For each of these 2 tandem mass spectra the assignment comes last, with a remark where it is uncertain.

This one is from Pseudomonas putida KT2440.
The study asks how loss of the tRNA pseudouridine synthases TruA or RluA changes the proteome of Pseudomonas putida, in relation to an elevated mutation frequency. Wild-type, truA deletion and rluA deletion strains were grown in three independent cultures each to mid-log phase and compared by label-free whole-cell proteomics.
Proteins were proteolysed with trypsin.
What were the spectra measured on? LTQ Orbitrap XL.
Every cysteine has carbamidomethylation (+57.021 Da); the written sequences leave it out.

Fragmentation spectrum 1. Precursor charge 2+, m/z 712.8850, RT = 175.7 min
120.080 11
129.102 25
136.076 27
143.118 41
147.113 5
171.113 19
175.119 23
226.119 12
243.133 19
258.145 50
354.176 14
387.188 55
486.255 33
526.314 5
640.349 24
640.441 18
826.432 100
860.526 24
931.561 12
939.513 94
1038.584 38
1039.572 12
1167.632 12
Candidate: SGLEVIWNHITR, probability 0.50; or SGIEVIWNHITR, probability 0.50
Mass alone cannot separate the I and L versions.
What each peak is for the leading candidate: 826.432 y6, 939.513 y7, 387.188 b4, 258.145 b3, 143.118 internal GL-CO, 1038.584 y8, 486.255 b5, 640.349 y5, 175.119 y1, 171.113 internal GL, 243.133 internal LE, 1167.632 y9, 526.314 y4

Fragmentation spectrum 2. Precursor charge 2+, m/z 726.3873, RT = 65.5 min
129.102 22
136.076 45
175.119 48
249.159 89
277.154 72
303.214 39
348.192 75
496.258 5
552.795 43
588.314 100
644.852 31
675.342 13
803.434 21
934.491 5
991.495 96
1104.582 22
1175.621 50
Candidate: YLALGMKNEEKR, probability 0.85; or YIALGMKNEEKR, probability 0.10
Mass alone cannot separate the I and L versions.
Formula: C63H106N18O19S
Error: -0.1 ppm
Intensity explained: 96%
Bond coverage: 8 of 11
Source protein: DUF1329 domain-containing protein (PP_0766, Q88PT2)
What each peak is for the leading candidate: 588.314 y10 2+, 991.495 y8, 249.159 a2, 348.192 b3, 277.154 b2, 1175.621 y10, 175.119 y1, 136.076 imm(Y), 552.795 y9 2+, 303.214 y2, 644.852 y11 2+, 1104.582 y9, 803.434 y6, 675.342 y5, 496.258 y8 2+